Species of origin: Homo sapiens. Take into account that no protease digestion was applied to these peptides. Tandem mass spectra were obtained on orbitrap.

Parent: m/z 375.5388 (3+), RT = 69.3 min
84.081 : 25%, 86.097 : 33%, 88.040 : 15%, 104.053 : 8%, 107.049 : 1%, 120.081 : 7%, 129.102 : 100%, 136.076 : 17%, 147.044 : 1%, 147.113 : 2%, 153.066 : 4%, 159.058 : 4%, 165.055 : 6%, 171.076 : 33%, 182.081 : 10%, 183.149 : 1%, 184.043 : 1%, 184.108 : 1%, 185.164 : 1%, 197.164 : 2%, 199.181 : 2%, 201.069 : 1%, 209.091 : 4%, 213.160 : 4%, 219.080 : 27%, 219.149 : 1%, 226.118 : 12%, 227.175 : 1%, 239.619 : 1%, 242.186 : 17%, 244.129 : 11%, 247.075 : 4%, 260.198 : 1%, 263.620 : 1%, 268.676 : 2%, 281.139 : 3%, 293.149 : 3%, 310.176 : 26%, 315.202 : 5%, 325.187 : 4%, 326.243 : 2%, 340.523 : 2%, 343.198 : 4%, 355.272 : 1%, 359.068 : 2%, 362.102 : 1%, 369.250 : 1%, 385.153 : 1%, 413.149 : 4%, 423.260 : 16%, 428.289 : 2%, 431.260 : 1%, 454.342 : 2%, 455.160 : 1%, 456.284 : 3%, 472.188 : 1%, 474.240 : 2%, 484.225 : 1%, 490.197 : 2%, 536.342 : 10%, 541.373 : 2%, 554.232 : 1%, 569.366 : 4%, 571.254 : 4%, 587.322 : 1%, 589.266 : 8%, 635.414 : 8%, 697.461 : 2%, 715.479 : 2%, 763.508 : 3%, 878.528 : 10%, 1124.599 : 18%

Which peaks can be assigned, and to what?
182.081 y1 | 310.176 y2 | 423.260 y3 | 536.342 y4 | 268.676 y4++ | 635.414 y5 | 763.508 y6 | 878.528 y7 | 247.075 b2 | 362.102 b3 | 490.197 b4 | 589.266 b5 | 293.149 y2-NH3 | 431.260 y7-NH3++ | 472.188 b4-H2O | 571.254 b5-H2O | 88.040 a1 | 219.080 a2 | 1124.599 prec | 326.243 int. VLL | 343.198 int. DKV | 355.272 int. LLK | 454.342 int. KVLL | 456.284 int. DKVL | 474.240 int. MDKV | 84.081 immonium K-NH3 | 86.097 immonium L/I | 104.053 immonium M | 136.076 immonium Y

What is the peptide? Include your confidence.
DMDKVLLKY
How sure: 99%
Alternatives: nothing close